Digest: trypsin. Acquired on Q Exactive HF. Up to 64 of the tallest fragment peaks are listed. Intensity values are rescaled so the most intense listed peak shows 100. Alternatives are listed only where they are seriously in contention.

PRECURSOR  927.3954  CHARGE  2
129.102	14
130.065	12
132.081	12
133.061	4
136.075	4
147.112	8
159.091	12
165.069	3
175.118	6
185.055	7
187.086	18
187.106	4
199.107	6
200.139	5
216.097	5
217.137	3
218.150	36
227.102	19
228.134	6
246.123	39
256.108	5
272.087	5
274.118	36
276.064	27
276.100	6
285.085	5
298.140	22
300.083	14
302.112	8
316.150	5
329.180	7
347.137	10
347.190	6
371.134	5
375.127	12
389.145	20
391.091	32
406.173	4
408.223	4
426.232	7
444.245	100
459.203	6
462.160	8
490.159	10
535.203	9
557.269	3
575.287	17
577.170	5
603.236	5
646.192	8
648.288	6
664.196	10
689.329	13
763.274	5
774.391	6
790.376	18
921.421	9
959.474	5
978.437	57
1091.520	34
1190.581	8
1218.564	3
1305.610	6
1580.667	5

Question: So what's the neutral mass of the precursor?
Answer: Neutral mass = 2 × (m/z − 1.00728) = 1852.776 Da.

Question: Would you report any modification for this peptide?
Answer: Yes, report carbamidomethylation on C4.

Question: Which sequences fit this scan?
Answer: SWDC[Carbamidomethyl]DVIGMTNMPEAK
Confidence in the match: very high
Alternative assignments: n/a

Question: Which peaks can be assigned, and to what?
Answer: 444.245 -> y4, 978.437 -> y9, 246.123 -> a2, 218.150 -> y2, 274.118 -> b2, 1091.520 -> y10, 391.091 -> int. DC[Carbamidomethyl]D, 276.064 -> int. DC[Carbamidomethyl], 298.140 -> int. PEA, 389.145 -> b3, 227.102 -> int. PE, 790.376 -> y7, 575.287 -> y5, 129.102 -> y1-H2O, 689.329 -> y6, 159.091 -> imm(W), 664.196 -> b5, 347.137 -> int. MTN, 490.159 -> int. DC[Carbamidomethyl]DV, 921.421 -> y8, 147.112 -> y1, 302.112 -> int. WD, 1190.581 -> y11, 646.192 -> b5-H2O, 329.180 -> y3-H2O, 426.232 -> y4-H2O, 199.107 -> int. PE-CO, 1305.610 -> y12, 347.190 -> y3, 200.139 -> y2-H2O, 763.274 -> b6, 371.134 -> b3-H2O, 577.170 -> int. WDC[Carbamidomethyl]D, 216.097 -> int. TN, 1580.667 -> y14, 256.108 -> b2-H2O, 557.269 -> y5-H2O

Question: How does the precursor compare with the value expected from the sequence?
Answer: Calculation gives m/z 927.3970, hence an error of -1.7 ppm.

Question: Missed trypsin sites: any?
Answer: Count: 0.

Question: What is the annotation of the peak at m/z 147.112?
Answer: The peak at m/z 147.112 is the ion y1, which here means the last residue (K), charge 1+.

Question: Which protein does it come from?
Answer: S-methyl-5'-thioadenosine phosphorylase (mtnP, A0A1I7MYD2, Hyphomicrobium facile), residues 177 to 192 (shared; other genes: 1).